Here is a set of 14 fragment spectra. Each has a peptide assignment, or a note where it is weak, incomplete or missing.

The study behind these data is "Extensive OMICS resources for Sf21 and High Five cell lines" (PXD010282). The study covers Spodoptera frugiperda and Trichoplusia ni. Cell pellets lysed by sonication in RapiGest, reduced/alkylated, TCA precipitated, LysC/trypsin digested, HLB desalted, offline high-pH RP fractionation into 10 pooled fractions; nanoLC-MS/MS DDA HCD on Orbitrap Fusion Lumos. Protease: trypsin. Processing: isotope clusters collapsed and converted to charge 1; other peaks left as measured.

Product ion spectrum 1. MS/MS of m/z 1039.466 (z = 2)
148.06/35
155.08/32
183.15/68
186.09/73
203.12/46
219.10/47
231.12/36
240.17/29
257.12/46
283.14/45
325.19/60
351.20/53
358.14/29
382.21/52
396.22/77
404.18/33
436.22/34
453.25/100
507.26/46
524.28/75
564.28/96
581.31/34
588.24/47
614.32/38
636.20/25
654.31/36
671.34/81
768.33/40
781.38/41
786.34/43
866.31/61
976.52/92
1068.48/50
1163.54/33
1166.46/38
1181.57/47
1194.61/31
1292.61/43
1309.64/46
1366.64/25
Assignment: MVSSNS(+79.97)PTPNALQGPINAAE [very likely, 85%]
Ion assignments: y1+ 148.06 | y2+ 219.10 | y4+ 404.18 | y6+ 614.32 | y7+ 671.34 | y12+ 1194.61 | b2+ 231.12 | b11+ 1166.46 | y7-NH3+ 654.31 | y8-H2O+ 781.38 | b6-H3PO4+ 588.24 | b8-H3PO4+ 786.34 | b8-H2O+ 866.31 | b11-H3PO4+ 1068.48 | b12-H3PO4+ 1181.57 | b14-H3PO4+ 1366.64 | a2+ 203.12 | int(NAA) 257.12 | int(PNA) 283.14 | int(PIN) 325.19 | int(GPIN) 382.21 | int(PNAL) 396.22 | int(PNALQ) 524.28 | int(PNALQG) 581.31

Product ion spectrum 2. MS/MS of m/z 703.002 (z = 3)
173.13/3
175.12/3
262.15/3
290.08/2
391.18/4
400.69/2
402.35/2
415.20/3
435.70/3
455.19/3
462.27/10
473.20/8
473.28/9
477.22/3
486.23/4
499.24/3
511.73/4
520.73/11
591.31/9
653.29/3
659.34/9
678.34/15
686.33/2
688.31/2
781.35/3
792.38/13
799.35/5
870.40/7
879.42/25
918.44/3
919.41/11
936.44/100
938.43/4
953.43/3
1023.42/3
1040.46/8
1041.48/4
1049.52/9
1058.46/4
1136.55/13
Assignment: TN(+0.98)GQAPTQATSIGSNSESLSR [very likely, 90%]
Ion assignments: y1+ 175.12 | y2+ 262.15 | y4+ 462.27 | y5+ 591.31 | y6+ 678.34 | y7+ 792.38 | y8+ 879.42 | y9+ 936.44 | y10+ 1049.52 | y11+ 1136.55 | b5+ 473.20 | b8+ 799.35 | b9+ 870.40 | b11+ 1058.46 | y9-H2O+ 918.44 | y9-NH3+ 919.41 | b5-H2O+ 455.19 | b7-H2O+ 653.29 | b8-H2O+ 781.35 | b10-H2O+ 953.43 | b11-H2O+ 1040.46

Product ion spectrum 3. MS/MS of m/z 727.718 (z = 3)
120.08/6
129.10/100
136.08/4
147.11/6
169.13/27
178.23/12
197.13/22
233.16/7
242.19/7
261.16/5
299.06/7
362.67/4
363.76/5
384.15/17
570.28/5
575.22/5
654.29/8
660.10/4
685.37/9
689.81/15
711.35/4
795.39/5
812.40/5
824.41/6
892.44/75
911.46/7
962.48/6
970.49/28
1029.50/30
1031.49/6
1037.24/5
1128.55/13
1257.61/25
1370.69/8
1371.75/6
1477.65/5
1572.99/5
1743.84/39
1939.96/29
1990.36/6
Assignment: IKPVMNQIEVHPYLN(+0.98)QEK [likely, 75%] / IKPVMNQIEVHPYLNQ(+0.98)EK [long shot, 15%]
The doubt is over which residue is modified.
Ion assignments, taking the likeliest candidate: y1+ 147.11 | y6+ 795.39 | y7+ 892.44 | y8+ 1029.50 | y10+ 1257.61 | y11+ 1370.69 | y14+ 1743.84 | y16+ 1939.96 | y16++ 970.49 | b2+ 242.19 | y1-H2O+ 129.10 | b12-NH3++ 685.37 | int(PV-CO) 169.13 | int(PV) 197.13 | Imm-Y 136.08

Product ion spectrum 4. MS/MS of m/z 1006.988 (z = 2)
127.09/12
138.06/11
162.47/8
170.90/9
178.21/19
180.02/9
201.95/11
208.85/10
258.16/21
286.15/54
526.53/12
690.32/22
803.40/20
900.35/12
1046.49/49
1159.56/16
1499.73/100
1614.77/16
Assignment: VWLDPNEINEIANTNS(+27.99)R [long shot, 35%]
Ion assignments: y6+ 690.32 | y7+ 803.40 | y9+ 1046.49 | y10+ 1159.56 | y13+ 1499.73 | b2+ 286.15 | a2+ 258.16

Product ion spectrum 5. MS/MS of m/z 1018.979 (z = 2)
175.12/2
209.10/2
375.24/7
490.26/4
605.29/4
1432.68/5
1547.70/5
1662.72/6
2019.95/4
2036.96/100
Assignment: AHEELLTSLGFPDDDSIR plus a sodium ion in place of a proton (+21.982 Da), site not determined [toss-up, 40%]
Ion assignments: y1+ 175.12 | y3+ 375.24 | y4+ 490.26 | y5+ 605.29 | b2+ 209.10 | b13+ 1432.68 | b14+ 1547.70 | b15+ 1662.72 | precursor+ 2036.96

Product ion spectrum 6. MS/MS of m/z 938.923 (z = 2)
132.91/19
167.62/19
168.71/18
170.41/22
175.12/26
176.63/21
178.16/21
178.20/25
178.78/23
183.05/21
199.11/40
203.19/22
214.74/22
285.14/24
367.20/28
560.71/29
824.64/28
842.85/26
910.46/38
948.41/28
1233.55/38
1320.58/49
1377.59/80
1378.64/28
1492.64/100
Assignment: TPSVN(+0.98)GSYC(+57.02)SPYSSLTR [very likely, 90%]
Ion assignments: y1+ 175.12 | y8+ 910.46 | y10+ 1233.55 | y11+ 1320.58 | y12+ 1377.59 | y13+ 1492.64 | b2+ 199.11 | b4-H2O+ 367.20

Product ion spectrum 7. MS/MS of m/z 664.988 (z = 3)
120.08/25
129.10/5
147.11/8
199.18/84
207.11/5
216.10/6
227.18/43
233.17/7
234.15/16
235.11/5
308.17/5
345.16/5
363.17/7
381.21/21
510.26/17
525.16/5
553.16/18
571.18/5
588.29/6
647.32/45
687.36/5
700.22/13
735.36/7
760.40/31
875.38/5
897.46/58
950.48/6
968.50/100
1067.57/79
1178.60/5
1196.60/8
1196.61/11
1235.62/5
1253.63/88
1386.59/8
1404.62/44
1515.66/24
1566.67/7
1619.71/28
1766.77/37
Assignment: LLFSQC(+47.98)GEVAHIHEFSK [very likely, 90%]
Ion assignments: y1+ 147.11 | y2+ 234.15 | y3+ 381.21 | y4+ 510.26 | y5+ 647.32 | y6+ 760.40 | y7+ 897.46 | y8+ 968.50 | y9+ 1067.57 | y10+ 1196.61 | y11+ 1253.63 | y12+ 1404.62 | y14+ 1619.71 | y15+ 1766.77 | b2+ 227.18 | y1-H2O+ 129.10 | y8-H2O+ 950.48 | y10-H2O+ 1178.60 | y11-H2O+ 1235.62 | y13-NH3+ 1515.66 | y15-NH3++ 875.38 | a2+ 199.18 | int(FS-CO) 207.11 | int(SQ) 216.10 | int(FS) 235.11 | int(VAH) 308.17 | int(FSQ-H2O) 345.16 | int(FSQ) 363.17 | Imm-F 120.08

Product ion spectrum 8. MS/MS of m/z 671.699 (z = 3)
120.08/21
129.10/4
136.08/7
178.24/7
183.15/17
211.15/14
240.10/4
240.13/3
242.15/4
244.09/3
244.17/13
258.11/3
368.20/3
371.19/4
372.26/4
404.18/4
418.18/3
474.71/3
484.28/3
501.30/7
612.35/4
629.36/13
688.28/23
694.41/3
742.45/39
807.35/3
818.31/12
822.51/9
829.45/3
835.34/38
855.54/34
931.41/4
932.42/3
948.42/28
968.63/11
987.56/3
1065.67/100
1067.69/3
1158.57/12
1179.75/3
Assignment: LN(+0.98)GC(+57.02)QNFLPIILQEKPK [very likely, 90%]
Ion assignments: y2+ 244.17 | y3+ 372.26 | y4+ 501.30 | y5+ 629.36 | y6+ 742.45 | y7+ 855.54 | y8+ 968.63 | y9+ 1065.67 | b6+ 688.28 | b7+ 835.34 | b8+ 948.42 | b10+ 1158.57 | y1-H2O+ 129.10 | y4-NH3+ 484.28 | y4-H2O++ 242.15 | b7-NH3+ 818.31 | b8-NH3+ 931.41 | a7+ 807.35 | int(LP-CO) 183.15 | int(LP) 211.15 | int(QE-H2O) 240.10 | int(QE) 258.11 | int(LQE) 371.19 | int(PIILQE) 694.41 | Imm-F 120.08

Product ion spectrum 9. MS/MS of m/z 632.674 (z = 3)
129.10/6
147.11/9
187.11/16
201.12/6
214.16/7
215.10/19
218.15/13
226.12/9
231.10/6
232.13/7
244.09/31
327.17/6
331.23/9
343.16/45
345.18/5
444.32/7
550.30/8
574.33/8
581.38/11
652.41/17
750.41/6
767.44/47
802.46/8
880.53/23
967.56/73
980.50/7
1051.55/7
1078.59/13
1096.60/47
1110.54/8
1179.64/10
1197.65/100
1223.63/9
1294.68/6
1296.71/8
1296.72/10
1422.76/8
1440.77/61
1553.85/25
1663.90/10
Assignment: VN(+0.98)QIGSVTESIDAHLLAK [near certain, 99%]
Ion assignments: y1+ 147.11 | y2+ 218.15 | y3+ 331.23 | y4+ 444.32 | y5+ 581.38 | y6+ 652.41 | y7+ 767.44 | y8+ 880.53 | y9+ 967.56 | y10+ 1096.60 | y11+ 1197.65 | y12+ 1296.72 | y14+ 1440.77 | y15+ 1553.85 | b2+ 215.10 | b3+ 343.16 | y1-H2O+ 129.10 | y2-NH3+ 201.12 | y7-NH3+ 750.41 | y10-H2O+ 1078.59 | y11-H2O+ 1179.64 | y14-H2O+ 1422.76 | y16-H2O+ 1663.90 | a2+ 187.11 | int(TE) 231.10 | int(N(+0.98)Q) 244.09 | int(GSVT) 345.18

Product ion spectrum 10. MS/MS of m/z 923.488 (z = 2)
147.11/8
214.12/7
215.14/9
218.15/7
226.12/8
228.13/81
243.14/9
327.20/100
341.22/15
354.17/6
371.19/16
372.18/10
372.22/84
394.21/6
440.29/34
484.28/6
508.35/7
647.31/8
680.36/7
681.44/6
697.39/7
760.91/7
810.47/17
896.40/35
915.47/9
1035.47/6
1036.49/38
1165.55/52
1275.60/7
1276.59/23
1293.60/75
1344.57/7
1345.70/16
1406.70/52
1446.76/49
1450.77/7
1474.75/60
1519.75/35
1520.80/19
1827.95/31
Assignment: LNVLLQEIGQSQEPGAK with a sodium ion in place of a proton (+21.982 Da) (unlocalised) [very likely, 90%]
Ion assignments: y1+ 147.11 | y2+ 218.15 | y4+ 372.22 | y10+ 1036.49 | y11+ 1165.55 | y12+ 1293.60 | y12++ 647.31 | y13+ 1406.70 | b2+ 228.13 | b3+ 327.20 | b4+ 440.29 | b7+ 810.47 | b13+ 1474.75 | y12-H2O+ 1275.60 | y12-NH3+ 1276.59 | a13+ 1446.76 | int(NV) 214.12 | int(EI-CO) 215.14 | int(PGA) 226.12 | int(EI) 243.14 | int(LQE) 371.19

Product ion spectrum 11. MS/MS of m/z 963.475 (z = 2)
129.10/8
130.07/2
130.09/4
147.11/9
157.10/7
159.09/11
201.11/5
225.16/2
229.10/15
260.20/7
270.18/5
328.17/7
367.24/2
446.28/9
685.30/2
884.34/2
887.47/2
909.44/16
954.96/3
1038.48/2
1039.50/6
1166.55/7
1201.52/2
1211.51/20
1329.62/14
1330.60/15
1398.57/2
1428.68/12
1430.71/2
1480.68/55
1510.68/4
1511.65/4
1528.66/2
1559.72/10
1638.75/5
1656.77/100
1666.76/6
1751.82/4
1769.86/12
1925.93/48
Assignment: GVLPMVYQEPAASDWLK + a sodium ion in place of a proton (+21.982 Da) (site open) [very likely, 90%]
Ion assignments: y1+ 147.11 | y2+ 260.20 | y3+ 446.28 | y8+ 887.47 | y9+ 1038.48 | y10+ 1166.55 | y11+ 1329.62 | y12+ 1428.68 | y13+ 1559.72 | y14+ 1656.77 | y15+ 1769.86 | b2+ 157.10 | b3+ 270.18 | b4+ 367.24 | b9+ 1039.50 | b14+ 1480.68 | b15+ 1666.76 | y1-NH3+ 130.09 | y14-H2O+ 1638.75 | a2+ 129.10 | precursor-NH3++ 954.96 | int(PM-CO) 201.11 | int(PM) 229.10 | int(PMV) 328.17 | Imm-W 159.09

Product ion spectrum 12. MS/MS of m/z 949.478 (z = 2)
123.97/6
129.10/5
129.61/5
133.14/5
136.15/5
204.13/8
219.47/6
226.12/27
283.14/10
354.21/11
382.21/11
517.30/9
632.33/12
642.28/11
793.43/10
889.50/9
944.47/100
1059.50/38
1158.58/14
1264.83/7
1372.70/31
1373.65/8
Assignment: GSPQGVTLVDPNTN(+0.98)VDVGK [likely, 80%] / GSPQGVTLVDPN(+0.98)TNVDVGK [long shot, 5%]
The doubt is over which residue is modified.
Ion assignments, taking the likeliest candidate: y2+ 204.13 | y5+ 517.30 | y6+ 632.33 | y9+ 944.47 | y10+ 1059.50 | y11+ 1158.58 | y13+ 1372.70 | y1-H2O+ 129.10 | int(PQ) 226.12 | int(PQG) 283.14 | int(PNTN(+0.98)VD) 642.28

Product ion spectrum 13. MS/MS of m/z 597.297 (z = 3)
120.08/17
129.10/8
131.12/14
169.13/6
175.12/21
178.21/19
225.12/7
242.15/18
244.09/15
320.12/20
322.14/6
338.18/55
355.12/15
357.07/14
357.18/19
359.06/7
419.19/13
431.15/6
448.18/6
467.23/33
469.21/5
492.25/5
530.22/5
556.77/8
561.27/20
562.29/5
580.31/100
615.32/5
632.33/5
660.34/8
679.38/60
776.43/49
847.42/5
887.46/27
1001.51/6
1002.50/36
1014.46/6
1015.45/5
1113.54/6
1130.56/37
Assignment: IQDFGVQN(-17.03)EPVLEYR [likely, 75%]
Ion assignments: y1+ 175.12 | y2+ 338.18 | y3+ 467.23 | y4+ 580.31 | y5+ 679.38 | y6+ 776.43 | y8+ 1002.50 | y9+ 1130.56 | y10++ 615.32 | b2+ 242.15 | b3+ 357.18 | b5+ 561.27 | b6+ 660.34 | b9+ 1014.46 | y4-H2O+ 562.29 | y7-H2O+ 887.46 | y9-NH3+ 1113.54 | y9-H2O++ 556.77 | b2-NH3+ 225.12 | int(QD) 244.09 | int(DFG) 320.12 | int(QN(-17.03)E) 355.12 | int(DFGV) 419.19 | int(QDFG) 448.18 | Imm-F 120.08

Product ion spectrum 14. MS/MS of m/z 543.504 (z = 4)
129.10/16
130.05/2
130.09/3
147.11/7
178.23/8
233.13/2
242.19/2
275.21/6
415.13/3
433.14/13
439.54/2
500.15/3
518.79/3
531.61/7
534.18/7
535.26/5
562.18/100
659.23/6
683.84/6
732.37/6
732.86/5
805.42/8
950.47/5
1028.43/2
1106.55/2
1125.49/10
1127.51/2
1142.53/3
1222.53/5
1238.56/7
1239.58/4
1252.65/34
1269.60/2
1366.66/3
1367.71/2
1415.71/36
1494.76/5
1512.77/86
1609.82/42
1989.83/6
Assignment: M(+15.99)DST(-18.01)EPPYSESRFEEIKK [long shot, 15%] / M(+15.99)D(-18.01)STEPPYSESRFEEIKK [long shot, 15%] / M(+15.99)DS(-18.01)TEPPYSESRFEEIKK [long shot, 10%]
The doubt is over which residue is modified.
Ion assignments, taking the likeliest candidate: y1+ 147.11 | y2+ 275.21 | y8++ 518.79 | y10+ 1252.65 | y11+ 1415.71 | y12+ 1512.77 | y13+ 1609.82 | y13++ 805.42 | b4+ 433.14 | b5+ 562.18 | b6+ 659.23 | y1-H2O+ 129.10 | y1-NH3+ 130.09 | y12-H2O+ 1494.76 | b4-H2O+ 415.13 | a5+ 534.18 | int(IK) 242.19